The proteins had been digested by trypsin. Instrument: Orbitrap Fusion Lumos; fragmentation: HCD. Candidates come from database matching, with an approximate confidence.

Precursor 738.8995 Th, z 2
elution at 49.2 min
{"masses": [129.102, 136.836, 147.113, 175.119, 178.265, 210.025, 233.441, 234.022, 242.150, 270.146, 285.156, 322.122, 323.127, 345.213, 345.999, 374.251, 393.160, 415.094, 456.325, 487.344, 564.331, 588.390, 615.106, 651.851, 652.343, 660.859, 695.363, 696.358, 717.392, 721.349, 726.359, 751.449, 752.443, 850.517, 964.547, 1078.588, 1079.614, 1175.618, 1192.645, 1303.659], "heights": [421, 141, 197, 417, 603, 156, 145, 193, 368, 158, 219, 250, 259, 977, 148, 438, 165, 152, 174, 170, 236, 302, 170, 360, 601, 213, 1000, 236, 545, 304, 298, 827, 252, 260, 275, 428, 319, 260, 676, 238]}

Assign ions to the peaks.
129.102 = a1 | 175.119 = y1 | 285.156 = b2 | 374.251 = y3 | 487.344 = y4 | 588.390 = y5 | 651.851 = b11²⁺ | 652.343 = y11-NH3²⁺ | 660.859 = y11²⁺ | 726.359 = b6 | 751.449 = y6 | 850.517 = y7 | 964.547 = y8 | 1078.588 = y9 | 1175.618 = y10-NH3 | 1192.645 = y10 | 1303.659 = y11-NH3

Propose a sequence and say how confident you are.
(+43.01)-LQNNNVYTIAKR (0.90)

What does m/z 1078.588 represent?
Peak m/z 1078.588 -> y9: the last 9 residues (NNVYTIAKR), charge 1+.

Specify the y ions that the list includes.
y1, y3, y4, y5, y6, y7, y8, y9, y10 and y11.

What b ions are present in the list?
b2, b6 and b11.